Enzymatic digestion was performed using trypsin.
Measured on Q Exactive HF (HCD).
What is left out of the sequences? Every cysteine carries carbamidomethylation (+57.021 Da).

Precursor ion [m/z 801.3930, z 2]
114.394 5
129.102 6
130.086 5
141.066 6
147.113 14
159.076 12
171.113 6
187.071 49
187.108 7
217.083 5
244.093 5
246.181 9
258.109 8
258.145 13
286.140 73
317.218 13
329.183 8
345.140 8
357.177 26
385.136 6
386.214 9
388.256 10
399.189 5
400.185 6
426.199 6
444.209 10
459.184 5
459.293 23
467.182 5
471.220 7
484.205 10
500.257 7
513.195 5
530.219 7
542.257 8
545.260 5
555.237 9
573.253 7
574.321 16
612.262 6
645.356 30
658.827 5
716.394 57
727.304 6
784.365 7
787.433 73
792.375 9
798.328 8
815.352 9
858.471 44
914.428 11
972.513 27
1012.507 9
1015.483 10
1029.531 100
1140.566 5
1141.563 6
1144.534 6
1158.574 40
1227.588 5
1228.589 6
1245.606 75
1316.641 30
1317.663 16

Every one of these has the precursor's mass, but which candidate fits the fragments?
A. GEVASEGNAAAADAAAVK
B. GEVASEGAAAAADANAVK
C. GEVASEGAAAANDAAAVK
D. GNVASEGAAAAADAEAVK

A, sequence GEVASEGNAAAADAAAVK.

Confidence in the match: 99%
Peak annotations: 147.113 y1 +K | 246.181 y2 +V | 317.218 y3 +A | 388.256 y4 +A | 459.293 y5 +A | 574.321 y6 +D | 645.356 y7 +A | 716.394 y8 +A | 787.433 y9 +A | 858.471 y10 +A | 972.513 y11 +N | 1029.531 y12 +G | 1158.574 y13 +E | 1245.606 y14 +S | 1316.641 y15 +A | 658.827 y15^2 | 187.071 b2 +GE | 286.140 b3 +V | 357.177 b4 +A | 444.209 b5 +S | 573.253 b6 +E | 815.352 b9 +GNA | 129.102 y1-H2O | 130.086 y1-NH3 | 1012.507 y12-NH3 | 1140.566 y13-H2O | 1227.588 y14-H2O | 1228.589 y14-NH3 | 426.199 b5-H2O | 555.237 b6-H2O | 612.262 b7-H2O | 798.328 b9-NH3 | 159.076 a2 | 258.145 a3 | 329.183 a4 | 545.260 a6 | 171.113 int VA | 217.083 int SE | 258.109 int AAD | 345.140 int ASEG | 1141.563 y13-H2O M+1